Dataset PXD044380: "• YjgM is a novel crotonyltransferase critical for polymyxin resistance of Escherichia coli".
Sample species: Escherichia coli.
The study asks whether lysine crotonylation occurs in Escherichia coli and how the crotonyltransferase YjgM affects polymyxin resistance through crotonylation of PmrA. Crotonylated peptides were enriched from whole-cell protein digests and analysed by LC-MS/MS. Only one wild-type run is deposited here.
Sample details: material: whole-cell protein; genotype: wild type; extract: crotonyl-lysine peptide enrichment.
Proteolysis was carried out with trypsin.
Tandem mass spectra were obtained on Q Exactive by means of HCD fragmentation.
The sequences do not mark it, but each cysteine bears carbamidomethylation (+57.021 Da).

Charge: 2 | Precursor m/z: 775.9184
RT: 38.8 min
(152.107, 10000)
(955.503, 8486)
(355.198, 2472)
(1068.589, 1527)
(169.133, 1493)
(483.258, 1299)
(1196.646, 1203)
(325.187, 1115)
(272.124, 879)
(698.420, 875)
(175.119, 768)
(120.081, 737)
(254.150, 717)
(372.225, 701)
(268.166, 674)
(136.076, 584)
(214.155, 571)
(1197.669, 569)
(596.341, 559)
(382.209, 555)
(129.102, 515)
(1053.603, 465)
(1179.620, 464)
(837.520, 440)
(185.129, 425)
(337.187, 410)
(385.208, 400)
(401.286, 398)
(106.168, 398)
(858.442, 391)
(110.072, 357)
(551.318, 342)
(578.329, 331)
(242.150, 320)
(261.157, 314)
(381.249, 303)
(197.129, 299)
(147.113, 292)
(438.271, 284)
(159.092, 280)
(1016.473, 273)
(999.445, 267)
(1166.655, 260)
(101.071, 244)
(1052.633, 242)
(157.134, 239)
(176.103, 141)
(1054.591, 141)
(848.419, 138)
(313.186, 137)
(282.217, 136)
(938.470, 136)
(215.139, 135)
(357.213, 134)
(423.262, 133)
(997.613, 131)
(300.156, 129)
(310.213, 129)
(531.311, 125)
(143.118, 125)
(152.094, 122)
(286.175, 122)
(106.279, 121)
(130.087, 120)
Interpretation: TGK[Crotonyl]QLPCPAELLR
Probability correct: 0.99
Mods: crotonylation on K3; Formula: C68H115N19O20S; Monoisotopic mass: 1549.8286 Da; Precursor mass error: -4.1 ppm; Share of listed intensity explained: 48%; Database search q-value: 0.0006; Protein: Tryptophanase (tnaA, Q8XB34); Observed mass: 1549.822 Da
Fragment matches:
y1 175.12
y3 401.29
y6 698.42
y8 955.50
y9 1068.59
y10 1196.65
b3 355.20
b4 483.26
b5 596.34
y8-NH3 938.47
y10-NH3 1179.62
b3-H2O 337.19
b5-H2O 578.33
internal-QL-CO 214.16
internal-QL 242.15
internal-GK[Crotonyl] 254.15
internal-K[Crotonyl]Q 325.19
internal-GK[Crotonyl]Q 382.21
internal-K[Crotonyl]QL 438.27
immonium Q 101.07